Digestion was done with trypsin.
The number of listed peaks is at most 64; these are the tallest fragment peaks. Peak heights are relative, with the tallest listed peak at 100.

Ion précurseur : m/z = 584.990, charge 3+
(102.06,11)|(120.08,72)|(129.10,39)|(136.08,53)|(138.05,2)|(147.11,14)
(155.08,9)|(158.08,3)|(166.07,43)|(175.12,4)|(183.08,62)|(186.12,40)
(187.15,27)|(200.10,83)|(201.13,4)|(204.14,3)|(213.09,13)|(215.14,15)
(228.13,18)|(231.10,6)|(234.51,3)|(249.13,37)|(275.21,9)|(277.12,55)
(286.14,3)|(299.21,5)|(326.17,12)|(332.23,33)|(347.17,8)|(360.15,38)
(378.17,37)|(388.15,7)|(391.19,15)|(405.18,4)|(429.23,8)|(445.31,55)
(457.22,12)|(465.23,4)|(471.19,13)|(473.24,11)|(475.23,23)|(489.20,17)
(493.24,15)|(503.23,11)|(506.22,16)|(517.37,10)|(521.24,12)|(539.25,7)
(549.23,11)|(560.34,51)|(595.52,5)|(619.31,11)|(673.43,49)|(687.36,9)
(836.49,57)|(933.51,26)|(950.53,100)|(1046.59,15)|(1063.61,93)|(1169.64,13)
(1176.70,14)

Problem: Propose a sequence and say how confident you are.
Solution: AQFETILNYIDIGKK
How sure: confident, 99%

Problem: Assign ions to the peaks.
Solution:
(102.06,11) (immonium E)|(120.08,72) (immonium F)|(129.10,39) (y1-H2O+)|(136.08,53) (immonium Y)|(138.05,2) (n/a)|(147.11,14) (y1+)
(155.08,9) (n/a)|(158.08,3) (n/a)|(166.07,43) (n/a)|(175.12,4) (n/a)|(183.08,62) (b2-NH3+)|(186.12,40) (internal-GK)
(187.15,27) (n/a)|(200.10,83) (b2+)|(201.13,4) (n/a)|(204.14,3) (n/a)|(213.09,13) (internal-ET-H2O)|(215.14,15) (internal-TI)
(228.13,18) (internal-LN)|(231.10,6) (internal-ET)|(234.51,3) (n/a)|(249.13,37) (n/a)|(275.21,9) (y2+)|(277.12,55) (internal-FE)
(286.14,3) (internal-DIG)|(299.21,5) (internal-IGK)|(326.17,12) (n/a)|(332.23,33) (y3+)|(347.17,8) (b3+)|(360.15,38) (internal-FET-H2O)
(378.17,37) (internal-FET)|(388.15,7) (n/a)|(391.19,15) (internal-LNY)|(405.18,4) (internal-QFE)|(429.23,8) (n/a)|(445.31,55) (n/a)
(457.22,12) (n/a)|(465.23,4) (n/a)|(471.19,13) (n/a)|(473.24,11) (n/a)|(475.23,23) (n/a)|(489.20,17) (n/a)
(493.24,15) (n/a)|(503.23,11) (n/a)|(506.22,16) (internal-QFET)|(517.37,10) (n/a)|(521.24,12) (n/a)|(539.25,7) (n/a)
(549.23,11) (n/a)|(560.34,51) (y5+)|(595.52,5) (n/a)|(619.31,11) (n/a)|(673.43,49) (y6+)|(687.36,9) (n/a)
(836.49,57) (y7+)|(933.51,26) (n/a)|(950.53,100) (y8+)|(1046.59,15) (y9-NH3+)|(1063.61,93) (y9+)|(1169.64,13) (n/a)
(1176.70,14) (y10+)